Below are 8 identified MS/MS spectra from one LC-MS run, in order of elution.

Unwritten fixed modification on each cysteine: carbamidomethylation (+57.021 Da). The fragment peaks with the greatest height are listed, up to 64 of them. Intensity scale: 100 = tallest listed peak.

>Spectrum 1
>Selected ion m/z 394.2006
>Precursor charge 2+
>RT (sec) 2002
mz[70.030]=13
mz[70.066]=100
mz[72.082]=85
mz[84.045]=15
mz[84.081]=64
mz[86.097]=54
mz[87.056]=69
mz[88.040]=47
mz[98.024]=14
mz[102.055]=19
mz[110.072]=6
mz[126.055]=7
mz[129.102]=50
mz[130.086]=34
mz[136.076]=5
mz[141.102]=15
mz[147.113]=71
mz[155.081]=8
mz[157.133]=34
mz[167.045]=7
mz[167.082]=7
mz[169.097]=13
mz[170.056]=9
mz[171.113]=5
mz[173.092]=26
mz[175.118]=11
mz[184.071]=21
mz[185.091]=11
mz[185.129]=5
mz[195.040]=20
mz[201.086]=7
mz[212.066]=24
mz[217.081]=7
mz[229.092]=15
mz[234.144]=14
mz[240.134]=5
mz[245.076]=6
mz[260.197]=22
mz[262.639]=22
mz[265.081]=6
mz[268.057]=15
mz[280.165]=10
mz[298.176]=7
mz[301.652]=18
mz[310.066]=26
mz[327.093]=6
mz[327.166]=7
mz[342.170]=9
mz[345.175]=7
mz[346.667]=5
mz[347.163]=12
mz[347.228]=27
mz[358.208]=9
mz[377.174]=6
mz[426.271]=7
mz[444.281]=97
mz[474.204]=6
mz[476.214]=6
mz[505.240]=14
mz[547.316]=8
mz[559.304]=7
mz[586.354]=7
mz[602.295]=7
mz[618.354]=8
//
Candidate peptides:
- NNDPSLK | confident
Mods: none; Theoretical neutral mass: 786.3872 Da; Precursor error: -0.7 ppm
Explained peaks: 147.113: y1; 260.197: y2; 347.228: y3; 444.281: y4; 559.304: y5; 229.092: b2; 129.102: y1-H2O; 130.086: y1-NH3; 426.271: y4-H2O; 212.066: b2-NH3; 327.093: b3-NH3; 87.056: a1; 167.082: internal PS-H2O; 185.091: internal PS; 280.165: internal PSL-H2O; 298.176: internal PSL; 70.066: imm P; 84.081: imm K-NH3; 86.097: imm L/I; 88.040: imm D

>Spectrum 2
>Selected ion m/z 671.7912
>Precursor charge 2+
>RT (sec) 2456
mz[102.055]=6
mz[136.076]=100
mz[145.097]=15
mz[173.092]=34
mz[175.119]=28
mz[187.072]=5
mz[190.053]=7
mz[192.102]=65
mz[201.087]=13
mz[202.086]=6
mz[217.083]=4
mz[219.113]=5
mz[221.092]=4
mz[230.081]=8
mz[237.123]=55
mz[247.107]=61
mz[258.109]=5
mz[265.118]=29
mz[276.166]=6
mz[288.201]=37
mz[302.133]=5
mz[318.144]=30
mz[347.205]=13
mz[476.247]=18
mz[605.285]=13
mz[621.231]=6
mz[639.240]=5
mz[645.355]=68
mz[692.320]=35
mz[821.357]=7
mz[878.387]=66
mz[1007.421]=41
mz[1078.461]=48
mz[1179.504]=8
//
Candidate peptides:
- YTAEGESEEATR | confident
Mods: none; Theoretical neutral mass: 1341.5685 Da; Precursor error: -0.5 ppm
Explained peaks: 175.119: y1; 276.166: y2; 347.205: y3; 476.247: y4; 605.285: y5; 692.320: y6; 821.357: y7; 878.387: y8; 1007.421: y9; 1078.461: y10; 1179.504: y11; 265.118: b2; 247.107: b2-H2O; 318.144: b3-H2O; 237.123: a2; 145.097: internal TA-CO; 173.092: internal TA; 187.072: internal EG; 201.087: internal AE; 217.083: internal ES; 258.109: internal AEG; 302.133: internal TAE; 102.055: imm E; 136.076: imm Y

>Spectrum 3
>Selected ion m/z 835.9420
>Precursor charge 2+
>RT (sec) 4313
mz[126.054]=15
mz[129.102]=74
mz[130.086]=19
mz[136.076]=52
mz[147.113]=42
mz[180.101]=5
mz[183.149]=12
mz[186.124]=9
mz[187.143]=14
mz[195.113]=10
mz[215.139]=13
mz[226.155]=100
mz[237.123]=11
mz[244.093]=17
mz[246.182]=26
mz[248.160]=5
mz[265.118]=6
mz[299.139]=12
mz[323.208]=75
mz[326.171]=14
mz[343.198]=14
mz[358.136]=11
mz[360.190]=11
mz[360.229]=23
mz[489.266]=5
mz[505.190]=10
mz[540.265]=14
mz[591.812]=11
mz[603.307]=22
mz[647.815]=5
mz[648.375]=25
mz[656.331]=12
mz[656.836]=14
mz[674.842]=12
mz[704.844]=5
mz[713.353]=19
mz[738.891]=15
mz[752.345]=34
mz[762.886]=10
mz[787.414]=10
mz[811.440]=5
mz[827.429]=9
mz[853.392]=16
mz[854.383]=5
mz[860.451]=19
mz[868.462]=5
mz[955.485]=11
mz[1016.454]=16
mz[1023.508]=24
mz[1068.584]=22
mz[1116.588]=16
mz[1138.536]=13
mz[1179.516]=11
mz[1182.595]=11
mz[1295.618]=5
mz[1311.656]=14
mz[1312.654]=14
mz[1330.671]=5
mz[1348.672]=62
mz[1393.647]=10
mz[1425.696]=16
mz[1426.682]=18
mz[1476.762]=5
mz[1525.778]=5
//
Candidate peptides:
- PPKPLDYGSINENVK | confident
Mods: none; Theoretical neutral mass: 1669.8675 Da; Precursor error: +1.1 ppm
Explained peaks: 147.113: y1; 246.182: y2; 360.229: y3; 489.266: y4; 603.307: y5; 860.451: y8; 1023.508: y9; 1138.536: y10; 1348.672: y12; 674.842: y12²⁺; 1476.762: y13; 738.891: y13²⁺; 787.414: y14²⁺; 195.113: b2; 323.208: b3; 648.375: b6; 811.440: b7; 868.462: b8; 955.485: b9; 1068.584: b10; 1182.595: b11; 591.812: b11²⁺; 1311.656: b12; 656.331: b12²⁺; 1425.696: b13; 713.353: b13²⁺; 762.886: b14²⁺; 129.102: y1-H2O; 130.086: y1-NH3; 343.198: y3-NH3; 1330.671: y12-H2O; 647.815: b12-NH3²⁺; 704.844: b13-NH3²⁺; 827.429: precursor-NH3²⁺; 226.155: internal PK; 244.093: internal NE; 326.171: internal PLD; 358.136: internal NEN; 136.076: imm Y; 656.836: b12²⁺ iso1; 1312.654: b12 iso1

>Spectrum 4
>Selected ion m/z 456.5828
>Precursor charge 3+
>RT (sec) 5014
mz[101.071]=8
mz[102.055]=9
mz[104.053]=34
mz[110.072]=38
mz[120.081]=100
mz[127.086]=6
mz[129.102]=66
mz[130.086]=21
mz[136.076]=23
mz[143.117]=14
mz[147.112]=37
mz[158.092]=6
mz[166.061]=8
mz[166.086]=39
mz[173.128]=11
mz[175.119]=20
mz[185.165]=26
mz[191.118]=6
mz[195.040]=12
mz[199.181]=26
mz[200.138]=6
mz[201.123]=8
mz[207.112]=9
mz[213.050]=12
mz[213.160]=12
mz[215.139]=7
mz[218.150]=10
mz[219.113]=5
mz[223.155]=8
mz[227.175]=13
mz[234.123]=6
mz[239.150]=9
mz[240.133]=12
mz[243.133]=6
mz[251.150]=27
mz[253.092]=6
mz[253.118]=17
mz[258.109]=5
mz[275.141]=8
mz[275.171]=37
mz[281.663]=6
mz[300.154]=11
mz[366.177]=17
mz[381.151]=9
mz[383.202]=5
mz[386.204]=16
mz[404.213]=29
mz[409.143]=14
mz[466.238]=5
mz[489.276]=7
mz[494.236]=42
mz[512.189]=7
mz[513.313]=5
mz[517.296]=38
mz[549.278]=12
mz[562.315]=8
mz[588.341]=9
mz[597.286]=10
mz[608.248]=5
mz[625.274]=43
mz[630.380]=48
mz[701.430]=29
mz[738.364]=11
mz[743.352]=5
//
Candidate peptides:
- IHDQMILLEGAK | confident
Mods: none; Theoretical neutral mass: 1366.7279 Da; Precursor error: -0.9 ppm
Explained peaks: 147.112: y1; 218.150: y2; 275.171: y3; 404.213: y4; 517.296: y5; 630.380: y6; 251.150: b2; 366.177: b3; 494.236: b4; 625.274: b5; 738.364: b6; 129.102: y1-H2O; 130.086: y1-NH3; 200.138: y2-H2O; 201.123: y2-NH3; 386.204: y4-H2O; 608.248: b5-NH3; 223.155: a2; 466.238: a4; 199.181: internal IL-CO; 215.139: internal LE-CO; 227.175: internal IL; 243.133: internal LE; 253.092: internal HD; 258.109: internal EGA; 300.154: internal LEG; 381.151: internal HDQ; 512.189: internal HDQM; 101.071: imm Q; 102.055: imm E; 104.053: imm M; 110.072: imm H

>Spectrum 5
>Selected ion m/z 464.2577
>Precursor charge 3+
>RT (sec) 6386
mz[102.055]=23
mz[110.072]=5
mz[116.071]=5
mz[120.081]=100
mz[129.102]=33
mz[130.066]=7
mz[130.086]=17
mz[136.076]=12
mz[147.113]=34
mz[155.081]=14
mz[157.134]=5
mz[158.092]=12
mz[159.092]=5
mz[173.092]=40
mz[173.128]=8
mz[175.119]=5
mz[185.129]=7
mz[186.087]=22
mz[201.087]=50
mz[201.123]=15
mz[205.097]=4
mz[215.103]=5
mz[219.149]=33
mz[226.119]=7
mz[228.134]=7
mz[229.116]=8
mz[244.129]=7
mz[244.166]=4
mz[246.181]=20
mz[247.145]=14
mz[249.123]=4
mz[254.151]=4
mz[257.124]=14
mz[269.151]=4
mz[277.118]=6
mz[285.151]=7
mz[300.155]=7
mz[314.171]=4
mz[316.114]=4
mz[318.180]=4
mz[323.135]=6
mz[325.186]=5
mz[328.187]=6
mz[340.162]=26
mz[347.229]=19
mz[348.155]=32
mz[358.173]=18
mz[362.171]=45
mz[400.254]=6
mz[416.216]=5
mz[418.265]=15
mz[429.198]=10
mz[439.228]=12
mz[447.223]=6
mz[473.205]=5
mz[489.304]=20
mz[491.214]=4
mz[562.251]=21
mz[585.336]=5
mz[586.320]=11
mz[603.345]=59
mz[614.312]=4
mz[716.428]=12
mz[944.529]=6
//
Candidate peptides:
- AEFVDIINAATVK | confident
Mods: none; Theoretical neutral mass: 1389.7504 Da; Precursor error: +0.6 ppm
Explained peaks: 147.113: y1; 246.181: y2; 347.229: y3; 418.265: y4; 489.304: y5; 603.345: y6; 716.428: y7; 201.087: b2; 348.155: b3; 447.223: b4; 562.251: b5; 129.102: y1-H2O; 130.086: y1-NH3; 400.254: y4-H2O; 201.123: y4-NH3²⁺; 585.336: y6-H2O; 586.320: y6-NH3; 173.092: a2; 158.092: internal NA-CO; 186.087: internal NA; 215.103: internal VD; 219.149: internal FV-CO; 226.119: internal AAT-H2O; 228.134: internal IN; 229.116: internal DI; 244.129: internal AAT; 247.145: internal FV; 249.123: internal EF-CO; 257.124: internal NAA; 277.118: internal EF; 328.187: internal VDI; 358.173: internal NAAT; 362.171: internal FVD; 491.214: internal EFVD; 102.055: imm E; 120.081: imm F

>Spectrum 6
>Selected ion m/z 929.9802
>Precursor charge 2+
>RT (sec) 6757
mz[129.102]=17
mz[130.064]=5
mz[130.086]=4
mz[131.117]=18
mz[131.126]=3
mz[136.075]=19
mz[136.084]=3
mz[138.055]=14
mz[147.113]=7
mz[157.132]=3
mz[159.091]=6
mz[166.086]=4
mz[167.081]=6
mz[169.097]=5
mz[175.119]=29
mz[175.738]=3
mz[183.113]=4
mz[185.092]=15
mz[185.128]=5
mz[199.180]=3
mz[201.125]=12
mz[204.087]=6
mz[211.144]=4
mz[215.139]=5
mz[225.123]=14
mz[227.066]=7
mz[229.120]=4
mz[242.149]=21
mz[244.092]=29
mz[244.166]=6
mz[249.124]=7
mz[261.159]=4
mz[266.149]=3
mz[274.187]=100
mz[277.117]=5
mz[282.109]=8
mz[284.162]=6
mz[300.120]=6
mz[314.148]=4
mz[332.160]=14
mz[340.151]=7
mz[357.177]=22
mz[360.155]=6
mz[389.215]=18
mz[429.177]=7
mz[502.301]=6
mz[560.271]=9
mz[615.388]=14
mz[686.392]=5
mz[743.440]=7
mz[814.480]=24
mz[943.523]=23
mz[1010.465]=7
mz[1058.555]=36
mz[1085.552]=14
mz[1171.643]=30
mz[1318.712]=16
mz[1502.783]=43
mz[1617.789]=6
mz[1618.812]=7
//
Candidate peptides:
- IQDPSFLDEAQLIDVR | confident
Mods: none; Theoretical neutral mass: 1857.9472 Da; Precursor error: -0.8 ppm
Explained peaks: 175.119: y1; 274.187: y2; 389.215: y3; 502.301: y4; 615.388: y5; 743.440: y6; 814.480: y7; 943.523: y8; 1058.555: y9; 1171.643: y10; 1318.712: y11; 1502.783: y13; 1617.789: y14; 242.149: b2; 357.177: b3; 225.123: b2-NH3; 340.151: b3-NH3; 167.081: internal PS-H2O; 185.092: internal PS; 201.125: internal LD-CO; 229.120: internal LD; 244.092: internal QD; 261.159: internal FL; 282.109: internal DPS-H2O; 300.120: internal DPS; 314.148: internal PSF-H2O; 332.160: internal PSF; 560.271: internal PSFLD

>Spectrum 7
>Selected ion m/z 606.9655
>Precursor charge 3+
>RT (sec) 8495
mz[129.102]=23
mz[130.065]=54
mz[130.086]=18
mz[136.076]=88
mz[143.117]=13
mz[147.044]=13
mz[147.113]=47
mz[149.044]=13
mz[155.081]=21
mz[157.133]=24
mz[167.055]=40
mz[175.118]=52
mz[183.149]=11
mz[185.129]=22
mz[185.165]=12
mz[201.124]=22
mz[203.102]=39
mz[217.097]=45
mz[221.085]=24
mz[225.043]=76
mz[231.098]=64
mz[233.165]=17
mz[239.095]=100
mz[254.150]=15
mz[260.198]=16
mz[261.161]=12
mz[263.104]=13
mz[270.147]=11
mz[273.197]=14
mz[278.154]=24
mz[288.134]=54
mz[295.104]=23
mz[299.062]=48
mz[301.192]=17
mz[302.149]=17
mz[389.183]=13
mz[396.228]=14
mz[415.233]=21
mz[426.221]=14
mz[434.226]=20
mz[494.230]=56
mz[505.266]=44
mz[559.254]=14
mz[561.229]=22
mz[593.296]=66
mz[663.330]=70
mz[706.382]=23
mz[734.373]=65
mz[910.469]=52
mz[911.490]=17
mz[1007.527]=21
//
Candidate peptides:
- FSALFDMPGFLVSEMK | fairly confident
Mods: none; Theoretical neutral mass: 1817.8732 Da; Precursor error: +0.8 ppm
Explained peaks: 147.113: y1; 278.154: y2; 494.230: y4; 593.296: y5; 706.382: y6; 910.469: y8; 1007.527: y9; 129.102: y1-H2O; 130.086: y1-NH3; 389.183: y3-H2O; 217.097: b2-H2O; 288.134: b3-H2O; 302.149: internal PGF; 415.233: internal PGFL

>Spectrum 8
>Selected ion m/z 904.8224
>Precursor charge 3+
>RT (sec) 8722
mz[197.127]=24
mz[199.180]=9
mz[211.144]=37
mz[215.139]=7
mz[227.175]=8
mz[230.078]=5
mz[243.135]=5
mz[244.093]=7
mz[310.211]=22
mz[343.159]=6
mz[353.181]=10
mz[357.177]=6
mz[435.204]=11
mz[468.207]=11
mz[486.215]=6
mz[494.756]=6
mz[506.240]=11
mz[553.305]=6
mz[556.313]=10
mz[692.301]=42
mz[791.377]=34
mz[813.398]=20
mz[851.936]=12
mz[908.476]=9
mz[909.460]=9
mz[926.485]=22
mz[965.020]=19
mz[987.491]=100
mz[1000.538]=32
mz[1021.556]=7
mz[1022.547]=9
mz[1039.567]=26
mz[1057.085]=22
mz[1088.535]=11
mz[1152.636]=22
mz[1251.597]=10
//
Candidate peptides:
- LLIDNVEELLPIVYTPVVGEACQK | fairly confident
Mods: only the fixed ones; Theoretical neutral mass: 2711.4456 Da; Precursor error: -0.1 ppm
Explained peaks: 435.204: y3; 506.240: y4; 692.301: y6; 791.377: y7; 987.491: y9; 1088.535: y10; 1251.597: y11; 227.175: b2; 926.485: b8; 1039.567: b9; 1152.636: b10; 908.476: b8-H2O; 909.460: b8-NH3; 1021.556: b9-H2O; 1022.547: b9-NH3; 199.180: a2; 197.127: internal PV; 211.144: internal LP; 215.139: internal EL-CO; 230.078: internal DN; 243.135: internal EL; 310.211: internal PIV; 343.159: internal IDN; 357.177: internal VGEA

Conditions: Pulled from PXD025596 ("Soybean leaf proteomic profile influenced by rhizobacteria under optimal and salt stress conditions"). Organism: Glycine max. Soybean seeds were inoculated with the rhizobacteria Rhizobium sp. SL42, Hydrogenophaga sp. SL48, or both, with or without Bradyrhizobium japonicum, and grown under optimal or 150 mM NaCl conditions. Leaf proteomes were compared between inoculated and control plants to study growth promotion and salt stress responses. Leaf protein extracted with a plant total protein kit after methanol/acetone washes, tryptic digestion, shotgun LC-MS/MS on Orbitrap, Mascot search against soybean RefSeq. Recorded for this sample: material: leaf; setting: growth chamber, vermiculite; time: 28 days after planting. Protein cleavage by trypsin. Data acquired on Q Exactive HF.